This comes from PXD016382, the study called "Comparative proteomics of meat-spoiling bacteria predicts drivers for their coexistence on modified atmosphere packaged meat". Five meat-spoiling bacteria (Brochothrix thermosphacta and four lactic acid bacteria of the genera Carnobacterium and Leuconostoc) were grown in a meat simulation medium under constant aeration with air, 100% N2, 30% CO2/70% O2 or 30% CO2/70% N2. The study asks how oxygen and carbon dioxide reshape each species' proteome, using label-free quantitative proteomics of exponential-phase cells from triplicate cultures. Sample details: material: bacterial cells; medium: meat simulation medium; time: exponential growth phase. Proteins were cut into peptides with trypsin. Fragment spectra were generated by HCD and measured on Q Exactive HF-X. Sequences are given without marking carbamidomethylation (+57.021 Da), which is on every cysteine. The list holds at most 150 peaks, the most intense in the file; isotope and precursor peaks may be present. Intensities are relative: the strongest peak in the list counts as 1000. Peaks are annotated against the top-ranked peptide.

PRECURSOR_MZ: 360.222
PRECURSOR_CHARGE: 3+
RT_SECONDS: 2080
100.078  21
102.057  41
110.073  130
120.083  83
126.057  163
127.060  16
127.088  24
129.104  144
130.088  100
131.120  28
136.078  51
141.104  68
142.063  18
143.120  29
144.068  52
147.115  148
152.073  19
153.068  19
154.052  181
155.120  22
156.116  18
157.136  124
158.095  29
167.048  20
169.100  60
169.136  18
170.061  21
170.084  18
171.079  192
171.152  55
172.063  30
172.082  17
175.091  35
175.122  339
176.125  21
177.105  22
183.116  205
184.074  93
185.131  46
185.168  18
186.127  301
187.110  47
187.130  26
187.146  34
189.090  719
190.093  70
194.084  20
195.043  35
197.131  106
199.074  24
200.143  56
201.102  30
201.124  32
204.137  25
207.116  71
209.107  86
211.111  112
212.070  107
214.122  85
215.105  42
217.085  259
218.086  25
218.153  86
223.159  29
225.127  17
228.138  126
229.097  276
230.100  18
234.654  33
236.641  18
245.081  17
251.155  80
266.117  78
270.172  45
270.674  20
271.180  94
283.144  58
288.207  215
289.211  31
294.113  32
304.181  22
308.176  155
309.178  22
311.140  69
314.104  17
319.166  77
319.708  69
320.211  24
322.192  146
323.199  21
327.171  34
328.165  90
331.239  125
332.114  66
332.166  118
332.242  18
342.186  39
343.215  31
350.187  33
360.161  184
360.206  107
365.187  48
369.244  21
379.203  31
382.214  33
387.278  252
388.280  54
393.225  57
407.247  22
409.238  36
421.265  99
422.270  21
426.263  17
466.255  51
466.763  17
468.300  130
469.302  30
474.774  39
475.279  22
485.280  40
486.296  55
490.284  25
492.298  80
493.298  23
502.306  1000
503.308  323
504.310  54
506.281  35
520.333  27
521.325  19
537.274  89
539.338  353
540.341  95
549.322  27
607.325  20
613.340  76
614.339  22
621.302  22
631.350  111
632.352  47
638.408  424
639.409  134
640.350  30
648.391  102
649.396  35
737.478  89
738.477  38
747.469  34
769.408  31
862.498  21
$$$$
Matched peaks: y1 +K (147.115), y2 +A (218.153), y3 +L (331.239), y4 +H (468.300), y4++ (234.654), y5 +A (539.338), y5++ (270.172), y6 +V (638.408), y6++ (319.708), y7 +V (737.478), y7++ (369.244), y8++ +N (426.263), b2 +LN (228.138), b3 +N (342.186), y1-H2O (129.104), y1-NH3 (130.088), y2-NH3 (201.124), y9-NH3++ (474.774), b2-NH3 (211.111), a2 (200.143), internal VAH (308.176), internal AHL (322.192), internal NNV (328.165), internal VVAH (407.247), internal VAHL (421.265), imm. H (110.073), y5++ M+1 (270.674), internal VAH M+1 (309.178), y6++ M+1 (320.211), y3 M+1 (332.242), internal VAHL M+1 (422.270), y4 M+1 (469.302), y9-NH3++ M+1 (475.279), y5 M+1 (540.341), y6 M+1 (639.409), y7 M+1 (738.477)
Possible peptides: {"LNNVVAHLAK": "99%"}
Mods: none
Molecular formula: C48H83N15O13
Bonds covered: 8 of 9
From protein: UDP-N-acetylmuramoyl-tripeptide--D-alanyl-D-alanine ligase (murF, A0A2X0PWY2)
Position in protein: 445-454
Taxon: Brochothrix thermosphacta
Precursor neutral mass: 1077.644 Da
Order taken from the database: L1-N2